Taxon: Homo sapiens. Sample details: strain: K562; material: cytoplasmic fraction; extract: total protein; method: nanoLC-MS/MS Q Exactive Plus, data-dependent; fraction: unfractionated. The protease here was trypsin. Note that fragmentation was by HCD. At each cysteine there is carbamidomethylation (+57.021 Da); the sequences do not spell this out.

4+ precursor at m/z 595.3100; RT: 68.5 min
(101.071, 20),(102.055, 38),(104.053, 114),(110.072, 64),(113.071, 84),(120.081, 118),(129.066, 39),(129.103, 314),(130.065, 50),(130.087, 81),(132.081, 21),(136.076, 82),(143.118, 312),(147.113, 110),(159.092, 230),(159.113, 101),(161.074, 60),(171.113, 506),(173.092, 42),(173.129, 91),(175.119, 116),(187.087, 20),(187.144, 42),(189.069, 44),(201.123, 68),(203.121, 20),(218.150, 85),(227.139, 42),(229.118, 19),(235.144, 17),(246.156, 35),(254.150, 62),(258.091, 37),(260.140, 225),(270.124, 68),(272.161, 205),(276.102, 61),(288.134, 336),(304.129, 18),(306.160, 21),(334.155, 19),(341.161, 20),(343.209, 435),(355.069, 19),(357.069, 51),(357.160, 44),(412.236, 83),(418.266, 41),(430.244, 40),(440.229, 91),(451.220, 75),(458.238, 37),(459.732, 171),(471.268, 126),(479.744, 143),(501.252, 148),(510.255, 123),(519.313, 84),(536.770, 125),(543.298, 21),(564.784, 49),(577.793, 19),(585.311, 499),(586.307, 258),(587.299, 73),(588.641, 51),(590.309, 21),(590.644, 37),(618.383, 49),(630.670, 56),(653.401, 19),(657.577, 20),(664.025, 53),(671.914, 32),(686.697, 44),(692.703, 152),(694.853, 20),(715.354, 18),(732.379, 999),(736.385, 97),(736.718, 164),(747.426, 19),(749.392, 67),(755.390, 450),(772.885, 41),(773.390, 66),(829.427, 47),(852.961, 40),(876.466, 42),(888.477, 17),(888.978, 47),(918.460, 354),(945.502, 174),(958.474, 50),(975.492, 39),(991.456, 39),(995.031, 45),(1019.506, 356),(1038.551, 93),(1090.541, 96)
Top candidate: IGMSVNAIRKQSTDEEVTSLAK at M+1 (80%) or IGMSVN[+0.9840]AIRKQSTDEEVTSLAK (5%)
Deamidation and a 13C precursor both add about 1 Da.
Protein match: Transcription elongation factor A protein 1 (TCEA1, P23193); Protein positions: 46-67; Organism: Homo sapiens; Precursor neutral mass: 2377.211 Da (M+1 peak)
Labelled peaks (top candidate): [(101.071, "Imm-Q"), (102.055, "Imm-E"), (104.053, "Imm-M"), (129.103, "y1-H2O"), (130.087, "y1-NH3"), (143.118, "a2"), (147.113, "y1"), (171.113, "b2"), (201.123, "y2-NH3"), (218.150, "y2"), (254.150, "int. SLA-H2O"), (258.091, "int. GMS-H2O"), (272.161, "int. SLA"), (276.102, "int. GMS"), (418.266, "y4"), (519.313, "y5"), (587.299, "b16³⁺"), (618.383, "y6"), (630.670, "y17³⁺"), (692.703, "y19³⁺"), (736.385, "y20³⁺"), (736.718, "y20³⁺ iso1"), (747.426, "y7"), (755.390, "y21³⁺"), (852.961, "y15²⁺"), (876.466, "y8"), (888.477, "y16²⁺"), (888.978, "y16²⁺ iso1"), (945.502, "y17²⁺"), (995.031, "y18²⁺"), (1038.551, "y19²⁺")]